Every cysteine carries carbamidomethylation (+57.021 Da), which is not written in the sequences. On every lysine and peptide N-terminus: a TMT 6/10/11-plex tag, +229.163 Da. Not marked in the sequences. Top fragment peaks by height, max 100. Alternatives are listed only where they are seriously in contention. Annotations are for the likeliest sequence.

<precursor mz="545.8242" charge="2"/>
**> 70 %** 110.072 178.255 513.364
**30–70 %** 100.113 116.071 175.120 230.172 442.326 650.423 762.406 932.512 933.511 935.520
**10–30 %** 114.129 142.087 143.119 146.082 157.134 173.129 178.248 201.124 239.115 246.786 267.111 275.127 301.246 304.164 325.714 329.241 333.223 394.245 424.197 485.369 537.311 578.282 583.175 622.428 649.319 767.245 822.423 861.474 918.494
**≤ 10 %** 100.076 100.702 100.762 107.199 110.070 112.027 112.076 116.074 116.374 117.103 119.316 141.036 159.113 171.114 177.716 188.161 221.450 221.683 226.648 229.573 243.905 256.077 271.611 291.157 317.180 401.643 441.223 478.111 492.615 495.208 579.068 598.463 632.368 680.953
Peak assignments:
m/z 110.072: imm H
m/z 175.120: y1
m/z 230.172: intact tag
m/z 301.246: a1
m/z 304.164: y2
m/z 325.714: b4++
m/z 329.241: b1
m/z 394.245: b5++
m/z 424.197: y3-NH3
m/z 441.223: y3
m/z 442.326: b2
m/z 485.369: a3
m/z 513.364: b3
m/z 537.311: parent-NH3++
m/z 578.282: y4
m/z 622.428: a4
m/z 649.319: y5
m/z 650.423: b4
m/z 762.406: y6
Top hit: VLAHHER - 99%
Formula: C45[13C]4H80N15[15N]O12 | Precursor error: +8.5 ppm | Matched intensity: 44% | Cleavages seen: 6 of 6 | Protein: Diguanylate cyclase and metal dependent phosphohydrolase (Dhaf_2264, B8FST4) | Protein's organism: Desulfitobacterium hafniense | Specificity: one end was not made by the enzyme

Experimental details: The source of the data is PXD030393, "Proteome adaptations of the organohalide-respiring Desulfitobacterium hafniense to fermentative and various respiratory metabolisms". Sampled organism(s): Desulfitobacterium hafniense DCB-2. The sample: strain: DCB-2; material: cells; extract: OFF-Gel peptide fraction; fraction: 10. Enzyme: trypsin. Mass spectrometer Orbitrap Fusion Lumos, fragmentation HCD.